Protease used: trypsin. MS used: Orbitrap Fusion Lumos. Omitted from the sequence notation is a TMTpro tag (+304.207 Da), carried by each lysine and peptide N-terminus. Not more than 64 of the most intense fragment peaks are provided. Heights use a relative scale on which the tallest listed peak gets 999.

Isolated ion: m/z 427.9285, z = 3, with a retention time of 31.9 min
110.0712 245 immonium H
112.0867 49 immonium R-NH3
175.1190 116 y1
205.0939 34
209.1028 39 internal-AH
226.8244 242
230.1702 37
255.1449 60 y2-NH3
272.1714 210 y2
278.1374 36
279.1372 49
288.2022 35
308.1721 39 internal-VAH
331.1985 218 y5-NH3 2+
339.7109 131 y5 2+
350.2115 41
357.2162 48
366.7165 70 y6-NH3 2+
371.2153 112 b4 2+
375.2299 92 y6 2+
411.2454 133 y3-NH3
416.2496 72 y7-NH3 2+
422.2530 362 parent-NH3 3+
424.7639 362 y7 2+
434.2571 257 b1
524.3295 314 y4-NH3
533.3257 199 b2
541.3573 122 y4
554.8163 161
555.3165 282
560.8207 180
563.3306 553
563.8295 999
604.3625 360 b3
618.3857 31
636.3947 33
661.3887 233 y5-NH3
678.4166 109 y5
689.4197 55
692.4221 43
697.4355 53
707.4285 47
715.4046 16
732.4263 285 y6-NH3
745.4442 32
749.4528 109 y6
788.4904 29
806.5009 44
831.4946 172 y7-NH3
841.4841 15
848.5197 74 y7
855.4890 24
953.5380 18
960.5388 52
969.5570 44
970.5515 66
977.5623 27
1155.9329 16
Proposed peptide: EVAHLRPR 99%
Molecular formula: C50[13C]7H97N17[15N]2O14
Monoisotopic mass: 1280.7638 Da
Backbone bonds with an ion: 6 of 7
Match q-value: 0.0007
Residues whose order the peaks leave open: L5-R6